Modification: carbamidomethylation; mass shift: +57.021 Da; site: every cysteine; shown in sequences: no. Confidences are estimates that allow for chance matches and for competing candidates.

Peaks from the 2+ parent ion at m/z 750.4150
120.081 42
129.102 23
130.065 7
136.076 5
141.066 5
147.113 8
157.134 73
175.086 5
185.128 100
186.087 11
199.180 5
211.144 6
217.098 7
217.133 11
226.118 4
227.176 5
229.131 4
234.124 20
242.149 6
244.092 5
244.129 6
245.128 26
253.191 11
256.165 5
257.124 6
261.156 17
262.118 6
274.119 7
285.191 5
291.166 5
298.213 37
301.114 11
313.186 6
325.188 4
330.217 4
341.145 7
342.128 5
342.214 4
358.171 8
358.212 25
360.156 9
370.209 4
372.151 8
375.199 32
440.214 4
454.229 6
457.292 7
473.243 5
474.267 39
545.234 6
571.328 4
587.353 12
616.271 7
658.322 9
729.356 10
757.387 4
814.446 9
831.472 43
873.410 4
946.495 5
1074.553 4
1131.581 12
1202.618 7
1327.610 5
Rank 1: ALLAGGADPFIVNNK
Confidence: confident, 99%
Formula: C68H110N18O20
Theoretical neutral mass: 1498.8144 Da
Precursor error: +0.7 ppm
Share of listed intensity explained: 75%
Bonds covered: 11 of 14
Protein's organism: Treponema denticola
Residues whose order the peaks leave open: A1-L2, G6-A7, P9-F10
Fragment ions: y1+ = 147.113; y2+ = 261.156; y3+ = 375.199; y4+ = 474.267; y5+ = 587.353; y7+ = 831.472; y8+ = 946.495; y10+ = 1074.553; y11+ = 1131.581; y12+ = 1202.618; b2+ = 185.128; b3+ = 298.213; y1-H2O+ = 129.102; y2-NH3+ = 244.129; y3-NH3+ = 358.171; y7-NH3+ = 814.446; a2+ = 157.134; int AGG = 186.087; int LL-CO = 199.180; int PF-CO = 217.133; int LL = 227.176; int LAG = 242.149; int GAD = 244.092; int PF = 245.128; int AGGA = 257.124; int GGAD = 301.114; int GADP = 341.145; int PFI = 358.212; int DPF = 360.156; int DPFI = 473.243; int PFIVN = 571.328; immonium F = 120.081

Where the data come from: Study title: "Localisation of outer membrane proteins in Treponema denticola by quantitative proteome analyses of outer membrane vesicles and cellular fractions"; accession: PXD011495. The sample under study is from Treponema denticola ATCC 35405. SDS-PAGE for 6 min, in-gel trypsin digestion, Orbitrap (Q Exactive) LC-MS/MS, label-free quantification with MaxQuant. The protein sample was treated with trypsin for digestion. The spectra were recorded on Q Exactive.